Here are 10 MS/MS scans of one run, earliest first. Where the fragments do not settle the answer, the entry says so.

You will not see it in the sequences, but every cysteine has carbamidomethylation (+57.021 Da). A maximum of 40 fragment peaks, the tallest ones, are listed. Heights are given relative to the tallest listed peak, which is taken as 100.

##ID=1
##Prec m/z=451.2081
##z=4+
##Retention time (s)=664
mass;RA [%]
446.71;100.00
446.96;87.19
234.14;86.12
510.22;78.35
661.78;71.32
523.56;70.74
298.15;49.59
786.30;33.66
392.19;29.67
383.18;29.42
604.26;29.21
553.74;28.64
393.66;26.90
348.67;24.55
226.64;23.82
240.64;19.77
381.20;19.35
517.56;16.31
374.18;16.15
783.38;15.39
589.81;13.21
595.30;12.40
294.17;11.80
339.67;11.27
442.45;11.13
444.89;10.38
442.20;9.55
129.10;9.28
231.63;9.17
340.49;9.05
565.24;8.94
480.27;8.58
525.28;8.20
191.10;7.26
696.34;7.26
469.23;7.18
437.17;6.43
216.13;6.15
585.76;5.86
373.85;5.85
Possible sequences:
1. RHSVDTSPGYHESDSK [near certain]
Explained intensity: 82%
Annotation: 446.71 parent-18(4+), 446.96 parent-17(4+), 234.14 y2, 510.22 y9(2+), 661.78 y12(2+), 523.56 b14(3+), 298.15 b5(2+), 392.19 b7(2+), 383.18 b7-18(2+), 604.26 y11(2+), 553.74 y10(2+), 348.67 b6(2+), 240.64 b4(2+), 381.20 b3, 783.38 b7, 595.30 b5, 294.17 b2, 339.67 b6-18(2+), 129.10 y1-18, 231.63 b4-18(2+), 340.49 y9(3+), 565.24 y5, 480.27 b4, 191.10 b3(2+), 696.34 b6, 469.23 b9(2+), 216.13 y2-18

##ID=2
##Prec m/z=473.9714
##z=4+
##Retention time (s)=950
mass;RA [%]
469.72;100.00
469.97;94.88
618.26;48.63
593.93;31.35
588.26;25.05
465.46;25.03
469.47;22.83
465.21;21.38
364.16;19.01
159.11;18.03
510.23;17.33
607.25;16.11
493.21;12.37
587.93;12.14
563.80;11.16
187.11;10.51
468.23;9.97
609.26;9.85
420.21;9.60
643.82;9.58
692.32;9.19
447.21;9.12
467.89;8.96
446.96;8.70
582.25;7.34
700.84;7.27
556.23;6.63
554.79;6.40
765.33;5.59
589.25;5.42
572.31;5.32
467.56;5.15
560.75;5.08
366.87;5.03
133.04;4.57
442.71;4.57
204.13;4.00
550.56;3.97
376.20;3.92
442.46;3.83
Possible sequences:
1. IIHTGDKPYTCNECGK [near certain]
Explained intensity: 59%
Annotation: 469.72 parent-17(4+), 469.97 parent-17(4+) iso1, 593.93 y15(3+), 469.47 parent-18(4+), 364.16 y3, 607.25 y5, 493.21 y4, 563.80 b10(2+), 187.11 y2-17, 643.82 b11(2+), 692.32 b12-17(2+), 700.84 b12(2+), 556.23 y14(3+), 554.79 b10-18(2+), 589.25 y5-18, 467.56 b12(3+), 133.04 immonium C(cam), 204.13 y2, 376.20 b10(3+)

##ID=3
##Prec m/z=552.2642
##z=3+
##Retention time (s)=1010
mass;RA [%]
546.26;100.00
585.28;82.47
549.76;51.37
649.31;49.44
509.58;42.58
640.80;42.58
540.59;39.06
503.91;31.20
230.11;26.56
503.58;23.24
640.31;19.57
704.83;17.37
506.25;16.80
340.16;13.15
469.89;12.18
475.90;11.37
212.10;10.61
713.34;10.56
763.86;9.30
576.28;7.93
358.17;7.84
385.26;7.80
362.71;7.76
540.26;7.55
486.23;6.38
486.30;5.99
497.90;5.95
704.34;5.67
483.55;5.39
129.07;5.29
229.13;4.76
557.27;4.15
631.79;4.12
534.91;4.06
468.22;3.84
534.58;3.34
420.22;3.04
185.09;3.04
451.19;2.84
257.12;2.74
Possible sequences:
1. GATQQASGDDTHTPLR [near certain]
Explained intensity: 80%
Annotation: 546.26 parent-18(3+), 585.28 y11(2+), 549.76 y10(2+), 649.31 y12(2+), 509.58 y14(3+), 640.80 y12-17(2+), 230.11 b3, 640.31 y12-18(2+), 704.83 y13-17(2+), 506.25 y9(2+), 340.16 b4-18, 475.90 y13(3+), 212.10 b3-18, 713.34 y13(2+), 763.86 y14(2+), 576.28 y11-18(2+), 358.17 b4, 385.26 y3, 362.71 y6(2+), 486.23 b5, 486.30 y4, 704.34 y13-18(2+), 129.07 b2, 229.13 internal-QQ-28, 557.27 b6, 468.22 b5-18, 420.22 y7(2+), 257.12 internal-QQ

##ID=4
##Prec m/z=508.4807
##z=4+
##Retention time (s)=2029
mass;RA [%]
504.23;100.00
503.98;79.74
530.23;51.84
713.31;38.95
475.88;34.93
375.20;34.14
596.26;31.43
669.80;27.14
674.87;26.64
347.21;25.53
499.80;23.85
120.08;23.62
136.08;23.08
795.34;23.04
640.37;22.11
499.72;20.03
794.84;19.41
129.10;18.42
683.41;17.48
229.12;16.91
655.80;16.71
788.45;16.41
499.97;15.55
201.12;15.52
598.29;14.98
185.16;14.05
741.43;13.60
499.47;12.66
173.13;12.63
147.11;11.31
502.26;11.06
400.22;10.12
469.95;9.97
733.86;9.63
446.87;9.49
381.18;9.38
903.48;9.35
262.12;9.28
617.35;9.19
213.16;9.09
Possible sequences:
1. QNSLYSFSDHYTHFER [very likely]
Explained intensity: 55%
Annotation: 504.23 parent-17(4+), 503.98 parent-18(4+), 530.23 y12(3+), 713.31 y11(2+), 475.88 y11(3+), 596.26 y9(2+), 669.80 y10(2+), 120.08 immonium F, 136.08 immonium Y, 795.34 y12(2+) iso1, 794.84 y12(2+), 201.12 internal-SL, 173.13 internal-SL-28, 446.87 y10(3+)

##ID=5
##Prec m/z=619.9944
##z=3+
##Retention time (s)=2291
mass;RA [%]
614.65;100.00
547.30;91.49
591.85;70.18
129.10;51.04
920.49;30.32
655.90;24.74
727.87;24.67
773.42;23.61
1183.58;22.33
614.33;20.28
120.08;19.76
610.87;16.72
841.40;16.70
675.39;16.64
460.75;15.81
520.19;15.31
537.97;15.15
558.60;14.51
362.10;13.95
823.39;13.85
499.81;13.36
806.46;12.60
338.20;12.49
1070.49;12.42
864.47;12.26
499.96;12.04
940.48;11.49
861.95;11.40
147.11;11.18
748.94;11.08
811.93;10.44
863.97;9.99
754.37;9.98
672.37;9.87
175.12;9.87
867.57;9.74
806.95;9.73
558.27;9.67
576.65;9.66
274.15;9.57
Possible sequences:
1. MDDWKPSPLIKPFGAR [near certain]
Explained intensity: 45%
Annotation: 547.30 y5, 591.85 y11(2+), 655.90 y12(2+), 1183.58 b10, 120.08 immonium F, 675.39 y6, 537.97 y14(3+), 362.10 b3, 499.81 y9(2+), 806.46 y14(2+), 338.20 y6(2+), 1070.49 b9, 864.47 y15(2+) iso1, 748.94 y13(2+), 863.97 y15(2+), 175.12 y1, 274.15 y5(2+)

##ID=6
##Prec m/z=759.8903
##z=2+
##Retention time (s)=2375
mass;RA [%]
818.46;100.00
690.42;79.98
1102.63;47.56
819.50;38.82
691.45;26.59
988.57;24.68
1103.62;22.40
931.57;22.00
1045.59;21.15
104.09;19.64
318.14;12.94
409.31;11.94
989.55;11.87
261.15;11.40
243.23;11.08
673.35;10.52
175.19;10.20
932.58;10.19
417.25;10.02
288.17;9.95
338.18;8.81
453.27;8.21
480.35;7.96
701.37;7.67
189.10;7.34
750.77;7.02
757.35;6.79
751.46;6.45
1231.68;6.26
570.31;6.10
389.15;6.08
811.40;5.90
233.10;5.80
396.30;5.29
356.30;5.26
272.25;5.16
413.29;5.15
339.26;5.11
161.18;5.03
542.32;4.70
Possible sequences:
1. VGMEGGGLGAPLAAYR [very likely]
Explained intensity: 26%
Annotation: 818.46 y8, 988.57 y10, 1045.59 y11, 673.35 y6-17, 338.18 y2

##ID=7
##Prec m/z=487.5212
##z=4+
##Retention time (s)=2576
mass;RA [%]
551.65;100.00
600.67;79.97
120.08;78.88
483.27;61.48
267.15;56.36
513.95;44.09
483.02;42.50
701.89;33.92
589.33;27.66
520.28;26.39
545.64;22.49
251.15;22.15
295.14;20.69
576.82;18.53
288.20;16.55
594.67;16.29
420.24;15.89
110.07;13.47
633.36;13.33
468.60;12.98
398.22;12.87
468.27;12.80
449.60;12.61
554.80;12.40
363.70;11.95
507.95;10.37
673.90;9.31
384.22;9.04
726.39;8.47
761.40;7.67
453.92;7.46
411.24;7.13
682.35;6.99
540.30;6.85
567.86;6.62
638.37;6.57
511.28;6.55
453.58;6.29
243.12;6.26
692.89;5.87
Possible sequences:
1. FFLHHLIAEIHTAEIR [near certain]
Explained intensity: 87%
Annotation: 551.65 y14(3+), 600.67 y15(3+), 120.08 immonium F, 483.27 parent-17(4+), 267.15 a2, 513.95 y13(3+), 483.02 parent-18(4+), 701.89 y12(2+), 589.33 y5, 520.28 y9(2+), 251.15 internal-LH, 295.14 b2, 576.82 y10(2+), 288.20 y2, 420.24 y7(2+), 110.07 immonium H, 633.36 y11(2+), 468.60 y12(3+) iso1, 398.22 b6(2+), 468.27 y12(3+), 554.80 b9(2+), 363.70 y6(2+), 726.39 y6, 453.92 b11(3+) iso1, 411.24 y7-18(2+), 682.35 b5, 511.28 y9-18(2+), 453.58 b11(3+), 692.89 y12-18(2+)

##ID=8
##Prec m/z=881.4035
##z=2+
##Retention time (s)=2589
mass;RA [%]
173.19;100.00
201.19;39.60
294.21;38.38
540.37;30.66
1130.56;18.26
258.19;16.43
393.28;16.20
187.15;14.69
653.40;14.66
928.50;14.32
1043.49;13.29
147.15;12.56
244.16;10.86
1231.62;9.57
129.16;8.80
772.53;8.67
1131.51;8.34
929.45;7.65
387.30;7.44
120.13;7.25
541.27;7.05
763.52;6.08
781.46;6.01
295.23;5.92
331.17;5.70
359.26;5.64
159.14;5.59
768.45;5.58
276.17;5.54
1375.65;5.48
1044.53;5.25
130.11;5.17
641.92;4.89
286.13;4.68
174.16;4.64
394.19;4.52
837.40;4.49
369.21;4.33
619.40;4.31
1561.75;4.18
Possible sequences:
1. TVGEGSTSDCDIFVFK [toss-up]
Annotation: 653.40 y5, 1043.49 y8, 276.17 y2-18

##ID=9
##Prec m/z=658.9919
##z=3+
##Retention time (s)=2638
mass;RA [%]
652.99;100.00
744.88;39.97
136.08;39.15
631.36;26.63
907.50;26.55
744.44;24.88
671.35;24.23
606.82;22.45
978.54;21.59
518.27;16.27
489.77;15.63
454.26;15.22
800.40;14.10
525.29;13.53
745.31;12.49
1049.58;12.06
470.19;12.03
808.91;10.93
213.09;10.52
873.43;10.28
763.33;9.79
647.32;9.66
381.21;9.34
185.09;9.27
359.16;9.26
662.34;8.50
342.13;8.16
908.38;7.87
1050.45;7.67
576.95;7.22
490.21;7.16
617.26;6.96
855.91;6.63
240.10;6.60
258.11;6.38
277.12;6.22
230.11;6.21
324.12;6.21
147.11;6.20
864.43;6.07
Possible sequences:
1. QTEQFEYAAYIIHAYK [near certain]
Explained intensity: 93%
Annotation: 652.99 parent-18(3+), 744.88 y12(2+), 136.08 immonium Y, 631.36 y5, 907.50 y7, 744.44 y6, 671.35 y11(2+), 606.82 y10(2+), 978.54 y8, 518.27 y4, 489.77 y8(2+), 454.26 y7(2+), 800.40 y13-17(2+), 525.29 y9(2+), 745.31 b6-18, 1049.58 y9, 470.19 b4-17, 808.91 y13(2+), 213.09 b2-17, 873.43 y14(2+), 763.33 b6, 381.21 y3, 359.16 b3, 662.34 y11-18(2+), 342.13 b3-17, 908.38 b7-18, 1050.45 b9-18, 617.26 b5-17, 240.10 internal-EQ-18, 258.11 internal-EQ, 277.12 internal-FE, 230.11 b2, 147.11 y1, 864.43 y14-18(2+)

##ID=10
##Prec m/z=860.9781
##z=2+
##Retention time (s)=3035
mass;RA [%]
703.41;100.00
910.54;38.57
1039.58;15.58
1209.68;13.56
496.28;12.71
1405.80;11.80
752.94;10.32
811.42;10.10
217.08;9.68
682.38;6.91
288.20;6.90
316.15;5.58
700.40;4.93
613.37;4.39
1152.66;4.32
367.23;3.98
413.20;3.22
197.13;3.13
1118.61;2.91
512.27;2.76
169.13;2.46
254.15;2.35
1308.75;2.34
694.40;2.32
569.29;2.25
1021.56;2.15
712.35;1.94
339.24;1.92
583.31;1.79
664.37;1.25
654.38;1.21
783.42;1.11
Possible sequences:
1. SEVPVGLEPISPLDLR [near certain]
Explained intensity: 97%
Annotation: 703.41 y13(2+), 910.54 y8, 1039.58 y9, 1209.68 y11, 496.28 internal-PVGLE, 1405.80 y13, 752.94 y14(2+), 811.42 b8, 217.08 b2, 682.38 b7, 288.20 y2, 316.15 b3, 700.40 y6, 613.37 y5, 1152.66 y10, 367.23 internal-PVGL, 413.20 b4, 197.13 internal-VP, 512.27 b5, 169.13 internal-VP-28, 254.15 internal-PVG, 1308.75 y12, 694.40 y13-18(2+), 569.29 b6, 1021.56 b10, 664.37 b7-18, 654.38 a7, 783.42 a8

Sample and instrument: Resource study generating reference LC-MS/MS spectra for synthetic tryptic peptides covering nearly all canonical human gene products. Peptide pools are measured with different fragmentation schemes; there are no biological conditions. Experimental condition: run type: standard. Dissociation method: HCD. Origin: chemical peptide synthesis.